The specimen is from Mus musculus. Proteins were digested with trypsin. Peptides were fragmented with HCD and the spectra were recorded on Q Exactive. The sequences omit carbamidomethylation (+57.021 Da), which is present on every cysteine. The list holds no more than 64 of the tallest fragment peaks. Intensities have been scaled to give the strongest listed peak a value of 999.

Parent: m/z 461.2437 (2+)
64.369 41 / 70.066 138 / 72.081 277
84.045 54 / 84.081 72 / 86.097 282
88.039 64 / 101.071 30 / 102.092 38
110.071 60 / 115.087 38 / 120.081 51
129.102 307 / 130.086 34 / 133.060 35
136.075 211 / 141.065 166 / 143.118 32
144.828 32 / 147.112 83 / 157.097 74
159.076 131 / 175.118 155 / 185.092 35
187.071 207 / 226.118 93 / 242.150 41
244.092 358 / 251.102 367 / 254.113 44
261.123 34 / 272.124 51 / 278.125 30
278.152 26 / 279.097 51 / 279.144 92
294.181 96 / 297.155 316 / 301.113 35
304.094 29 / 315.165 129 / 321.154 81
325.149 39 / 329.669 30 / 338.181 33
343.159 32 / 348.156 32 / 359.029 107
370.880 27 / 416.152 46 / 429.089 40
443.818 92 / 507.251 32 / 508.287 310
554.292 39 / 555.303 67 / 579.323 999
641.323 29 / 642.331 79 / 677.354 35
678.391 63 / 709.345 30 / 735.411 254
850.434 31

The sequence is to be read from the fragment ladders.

From precursor m/z 461.2437 and charge 2+, the neutral mass comes to 920.473 Da.

y-ion series, C-terminus onward, starting at 19.018 (water plus a proton):
y1 175.118: +156.100 = R
y2 338.181: +163.063 = Y
y4 508.287: +170.106 = a gap that could be A + V, or G + L/I
y5 579.323: +71.036 = A
y6 678.391: +99.068 = V
y7 735.411: +57.020 = G
y8 850.434: +115.023 = D
Delta (MH+ - last y): 71.05 = A

b series, read from the N-terminus, beginning at a proton (1.007):
b ion 187.071: +186.064 = a gap that could be W, or A + D, or E + G
b ion 244.092: +57.021 = G
b ion 343.159: +99.067 = V

Reading, N- to C-terminus: ADGVA<gap 170.106>YR (unresolved stretches are given as masses).

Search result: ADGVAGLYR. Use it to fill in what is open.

170.106 = GL (calculated 170.106)
Total: 920.472 Da calculated, 920.473 Da from the precursor.

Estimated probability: 99%
Ion assignments:
* 72.081 = imm V
* 86.097 = imm L/I
* 88.039 = imm D
* 129.102 = int GV-CO
* 136.075 = imm Y
* 157.097 = int GV
* 159.076 = a_2
* 175.118 = y_1
* 187.071 = b_2
* 242.150 = int AGL
* 244.092 = b_3
* 272.124 = int DGV
* 315.165 = a_4
* 321.154 = y_2-NH3
* 325.149 = b_4-H2O
* 338.181 = y_2
* 343.159 = b_4
* 508.287 = y_4
* 579.323 = y_5
* 678.391 = y_6
* 735.411 = y_7
* 850.434 = y_8